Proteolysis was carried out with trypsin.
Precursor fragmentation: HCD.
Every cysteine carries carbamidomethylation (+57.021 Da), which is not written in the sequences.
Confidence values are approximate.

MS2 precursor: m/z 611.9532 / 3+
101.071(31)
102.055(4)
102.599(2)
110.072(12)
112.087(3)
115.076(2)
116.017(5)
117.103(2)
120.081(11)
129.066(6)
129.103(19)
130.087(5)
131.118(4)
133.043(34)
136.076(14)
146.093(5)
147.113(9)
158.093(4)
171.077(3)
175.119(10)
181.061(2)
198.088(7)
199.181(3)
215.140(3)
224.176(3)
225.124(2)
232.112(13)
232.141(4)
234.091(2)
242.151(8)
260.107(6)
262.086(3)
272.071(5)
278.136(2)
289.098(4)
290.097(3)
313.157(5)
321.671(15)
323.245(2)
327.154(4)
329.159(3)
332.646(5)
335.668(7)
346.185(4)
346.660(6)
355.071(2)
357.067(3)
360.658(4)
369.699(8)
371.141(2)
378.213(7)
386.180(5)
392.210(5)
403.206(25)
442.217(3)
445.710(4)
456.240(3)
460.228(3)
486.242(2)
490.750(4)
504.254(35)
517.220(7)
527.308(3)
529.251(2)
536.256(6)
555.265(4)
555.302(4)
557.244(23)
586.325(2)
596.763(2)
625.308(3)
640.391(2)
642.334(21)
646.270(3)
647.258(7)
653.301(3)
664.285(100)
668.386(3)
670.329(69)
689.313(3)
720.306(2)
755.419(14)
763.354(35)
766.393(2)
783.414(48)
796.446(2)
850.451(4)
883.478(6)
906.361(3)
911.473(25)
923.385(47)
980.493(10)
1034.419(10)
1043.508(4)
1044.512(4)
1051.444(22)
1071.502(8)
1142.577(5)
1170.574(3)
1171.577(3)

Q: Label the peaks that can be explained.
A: 101.071 Q immonium, 112.087 R-NH3 immonium, 133.043 C(cam) immonium, 158.093 y1-NH3+, 175.119 y1+, 232.112 CV-CO internal, 232.141 y2+, 234.091 CT-CO internal, 242.151 LQ internal, 260.107 CV internal, 262.086 CT internal, 289.098 QC internal, 327.154 b6-NH3++, 329.159 y3-NH3+, 332.646 y6++, 335.668 b6++, 346.185 y3+, 386.180 b3+, 392.210 b7++, 403.206 y4+, 442.217 NRGN internal, 456.240 b8++, 486.242 y5-H2O+, 504.254 y5+, 517.220 y9-H2O++, 529.251 a5+, 536.256 b9++, 557.244 b5+, 642.334 a6+, 646.270 y6-H2O+, 647.258 y6-NH3+, 653.301 b6-NH3+, 664.285 y6+, 670.329 b6+, 755.419 a7+, 763.354 y7+, 766.393 b7-NH3+, 783.414 b7+, 883.478 a8+, 906.361 y8-NH3+, 911.473 b8+, 923.385 y8+, 1034.419 y9-NH3+, 1043.508 a9+, 1044.512 a9+ isotope, 1051.444 y9+, 1071.502 b9+, 1142.577 a10+, 1170.574 b10+, 1171.577 b10+ isotope

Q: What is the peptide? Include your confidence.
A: DNRGNLLQCVCTGNGR 0.99